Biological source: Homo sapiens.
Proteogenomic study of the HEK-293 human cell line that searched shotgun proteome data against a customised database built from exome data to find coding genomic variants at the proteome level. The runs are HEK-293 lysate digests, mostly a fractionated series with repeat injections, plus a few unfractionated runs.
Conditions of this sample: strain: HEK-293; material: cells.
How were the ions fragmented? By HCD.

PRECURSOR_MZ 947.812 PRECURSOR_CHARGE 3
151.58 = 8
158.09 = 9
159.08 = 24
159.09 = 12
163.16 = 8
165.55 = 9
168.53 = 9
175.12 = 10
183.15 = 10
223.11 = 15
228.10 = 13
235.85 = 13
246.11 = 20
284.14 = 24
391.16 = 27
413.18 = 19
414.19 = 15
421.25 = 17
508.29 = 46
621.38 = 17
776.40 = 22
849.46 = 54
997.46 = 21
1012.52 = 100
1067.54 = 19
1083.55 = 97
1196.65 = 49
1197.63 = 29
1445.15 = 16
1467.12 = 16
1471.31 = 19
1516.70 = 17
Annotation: 175.12 (y1+ +R) | 421.25 (y3+ +VF) | 508.29 (y4+ +S) | 621.38 (y5+ +L) | 849.46 (y7+ +NN) | 1012.52 (y8+ +Y) | 1083.55 (y9+ +A) | 1196.65 (y10+ +L) | 159.08 (b2+ +SA) | 246.11 (b3+ +S) | 158.09 (y1-NH3+) | 228.10 (b3-H2O+) | 391.16 (b4-H2O+) | 284.14 (int. PW) | 413.18 (int. PWE) | 159.09 (imm W)
Rank 1: SASYPWEGLNALDAAVLAYNNLSVFR
Assignment confidence: fairly high
Alternatives: none
PTMs: none; Chemical formula: C130H193N33O39; Backbone bonds with an ion: 10 of 25; Protein: Xaa-Arg dipeptidase (PM20D2, Q8IYS1); Protein positions: 217-242; Organism: Homo sapiens; Precursor neutral mass: 2840.414 Da; Residues the ladder does not order: S1-A2, Y4-V16, V24-F25